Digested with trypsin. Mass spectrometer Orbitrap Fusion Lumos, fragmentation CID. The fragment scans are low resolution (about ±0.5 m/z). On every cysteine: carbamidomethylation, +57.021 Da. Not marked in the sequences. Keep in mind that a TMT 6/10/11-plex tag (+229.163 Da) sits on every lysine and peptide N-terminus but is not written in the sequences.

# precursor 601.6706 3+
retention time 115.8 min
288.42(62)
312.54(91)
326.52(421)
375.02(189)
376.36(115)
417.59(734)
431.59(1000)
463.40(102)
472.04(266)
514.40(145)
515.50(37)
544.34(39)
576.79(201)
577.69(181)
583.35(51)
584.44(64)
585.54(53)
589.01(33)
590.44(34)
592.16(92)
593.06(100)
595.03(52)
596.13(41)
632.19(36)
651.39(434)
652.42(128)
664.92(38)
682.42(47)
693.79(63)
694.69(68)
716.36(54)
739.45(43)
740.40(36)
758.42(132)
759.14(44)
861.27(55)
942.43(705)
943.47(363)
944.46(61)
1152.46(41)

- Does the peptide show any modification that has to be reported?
  None.

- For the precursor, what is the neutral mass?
  With 1.00728 as the proton mass, (m/z − 1.00728) × 3 = 1801.990 Da.

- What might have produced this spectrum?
  GGLGHPLPELADELR
Reliability: 0.99
Next best: none in contention

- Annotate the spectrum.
  b(7)++ (431.59), y(3)+ (417.59), y(8)+ (942.43), b(5)+ (651.39), b(5)++ (326.52), y(8)+ iso1 (943.47), y(8)++ (472.04), y(10)++ (576.79), b(6)++ (375.02), b(4)+ (514.40), b(13)++ (758.42), b(5)+ iso1 (652.42), b(10)-H2O++ (592.16), b(12)++ (693.79), y(6)+ (716.36), y(10)+ (1152.46), b(9)++ (544.34), y(12)-H2O++ (664.92), b(4)+ iso1 (515.50)

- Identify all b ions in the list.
  b4, b5, b6, b7, b9, b12 and b13.

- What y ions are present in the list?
  y3, y6, y8 and y10.

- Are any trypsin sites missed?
  No missed sites.

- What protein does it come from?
  Semaphorin-4C (SEMA4C, Q9C0C4), residues 800 to 814.